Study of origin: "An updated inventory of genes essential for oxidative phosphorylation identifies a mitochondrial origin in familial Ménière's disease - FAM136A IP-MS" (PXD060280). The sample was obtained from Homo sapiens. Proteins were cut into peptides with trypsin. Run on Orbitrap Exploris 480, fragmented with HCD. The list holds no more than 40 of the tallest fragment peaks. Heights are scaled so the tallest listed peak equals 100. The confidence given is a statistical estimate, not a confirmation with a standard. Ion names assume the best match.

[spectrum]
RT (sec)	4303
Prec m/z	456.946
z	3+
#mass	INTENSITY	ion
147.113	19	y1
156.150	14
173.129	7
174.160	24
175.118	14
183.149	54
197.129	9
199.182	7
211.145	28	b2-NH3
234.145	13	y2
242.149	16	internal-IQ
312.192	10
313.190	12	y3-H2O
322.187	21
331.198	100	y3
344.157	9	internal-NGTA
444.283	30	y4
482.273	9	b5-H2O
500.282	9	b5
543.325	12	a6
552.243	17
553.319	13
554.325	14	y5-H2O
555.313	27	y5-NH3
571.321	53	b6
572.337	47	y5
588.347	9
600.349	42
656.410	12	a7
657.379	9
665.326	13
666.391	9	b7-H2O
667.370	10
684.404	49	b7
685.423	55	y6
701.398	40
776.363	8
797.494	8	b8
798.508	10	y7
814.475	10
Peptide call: KVNGTAIIQLPSK [confident, 99%]
Modified residues: none | Calculated mass: 1367.8136 Da | Backbone bonds with an ion: 8 of 12 | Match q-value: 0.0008 | Protein: Large ribosomal subunit protein uL2m (MRPL2, Q5T653) | Position in protein: 219-231 | Measured neutral mass: 1367.816 Da | Residues whose order the peaks leave open: K1-T5